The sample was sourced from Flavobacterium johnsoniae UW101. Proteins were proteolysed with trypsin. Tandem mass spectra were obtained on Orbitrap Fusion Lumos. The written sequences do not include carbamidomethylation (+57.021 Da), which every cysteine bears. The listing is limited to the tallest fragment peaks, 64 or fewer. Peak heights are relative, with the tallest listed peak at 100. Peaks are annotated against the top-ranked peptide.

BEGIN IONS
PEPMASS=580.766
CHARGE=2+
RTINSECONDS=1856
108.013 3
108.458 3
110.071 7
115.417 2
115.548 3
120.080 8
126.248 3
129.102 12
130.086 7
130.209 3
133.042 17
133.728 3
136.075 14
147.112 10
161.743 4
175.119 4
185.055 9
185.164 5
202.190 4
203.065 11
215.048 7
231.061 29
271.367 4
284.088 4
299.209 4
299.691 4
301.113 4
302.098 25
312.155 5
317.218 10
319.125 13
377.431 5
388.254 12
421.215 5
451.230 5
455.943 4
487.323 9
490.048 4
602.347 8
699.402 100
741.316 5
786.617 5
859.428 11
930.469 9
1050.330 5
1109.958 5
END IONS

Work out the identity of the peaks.
147.112 (y(1)) | 317.218 (y(3)) | 388.254 (y(4)) | 487.323 (y(5)) | 602.347 (y(6)) | 699.402 (y(7)) | 859.428 (y(8)) | 930.469 (y(9)) | 231.061 (b(2)) | 302.098 (b(3)) | 129.102 (y(1)-H2O) | 130.086 (y(1)-NH3) | 299.209 (y(3)-H2O) | 421.215 (y(8)-H2O++) | 284.088 (b(3)-H2O) | 203.065 (a(2)) | 312.155 (int PDV) | 133.042 (C(cam) immonium)

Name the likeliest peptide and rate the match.
DDACPDVAGLK
Confidence: 99%
Other contenders: none close